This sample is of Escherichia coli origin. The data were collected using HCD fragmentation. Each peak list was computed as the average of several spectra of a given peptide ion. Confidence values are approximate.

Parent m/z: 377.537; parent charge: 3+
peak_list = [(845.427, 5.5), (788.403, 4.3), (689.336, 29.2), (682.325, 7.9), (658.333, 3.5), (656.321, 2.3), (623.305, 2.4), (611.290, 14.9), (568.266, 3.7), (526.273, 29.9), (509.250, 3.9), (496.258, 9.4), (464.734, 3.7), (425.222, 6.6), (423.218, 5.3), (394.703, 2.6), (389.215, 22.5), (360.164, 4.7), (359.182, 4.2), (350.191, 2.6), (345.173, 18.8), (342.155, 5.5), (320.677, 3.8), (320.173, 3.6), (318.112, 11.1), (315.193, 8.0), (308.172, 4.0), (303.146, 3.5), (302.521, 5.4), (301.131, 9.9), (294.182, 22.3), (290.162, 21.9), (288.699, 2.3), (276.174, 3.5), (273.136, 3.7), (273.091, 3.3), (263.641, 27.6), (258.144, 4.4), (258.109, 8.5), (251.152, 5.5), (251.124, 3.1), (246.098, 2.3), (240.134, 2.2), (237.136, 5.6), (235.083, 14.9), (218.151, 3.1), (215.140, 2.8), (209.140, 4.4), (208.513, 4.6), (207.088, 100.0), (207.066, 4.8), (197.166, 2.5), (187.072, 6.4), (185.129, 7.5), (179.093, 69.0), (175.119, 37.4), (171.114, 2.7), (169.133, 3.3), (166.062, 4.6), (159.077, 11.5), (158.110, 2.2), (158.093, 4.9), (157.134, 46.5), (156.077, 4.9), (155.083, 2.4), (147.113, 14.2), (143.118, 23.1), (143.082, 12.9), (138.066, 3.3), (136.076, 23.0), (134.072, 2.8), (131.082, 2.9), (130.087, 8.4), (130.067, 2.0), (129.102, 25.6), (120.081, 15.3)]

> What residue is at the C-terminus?
R, arginine.

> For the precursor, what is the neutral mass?
It comes to 1129.589 Da, via (m/z − 1.00728) × 3.

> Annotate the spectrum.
[(175.119, "y1+"), (389.215, "y3+"), (526.273, "y4+"), (263.641, "y4++"), (689.336, "y5+"), (345.173, "y5++"), (788.403, "y6+"), (394.703, "y6++"), (845.427, "y7+"), (423.218, "y7++"), (185.129, "b2+"), (158.093, "y1-NH3+"), (509.250, "y4-NH3+"), (464.734, "y8-H2O++"), (157.134, "a2+"), (240.134, "int TGV-H2O"), (258.144, "int TGV"), (136.076, "Imm-Y")]

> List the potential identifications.
ALTGVYHVDR, 0.99

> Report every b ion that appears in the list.
b2.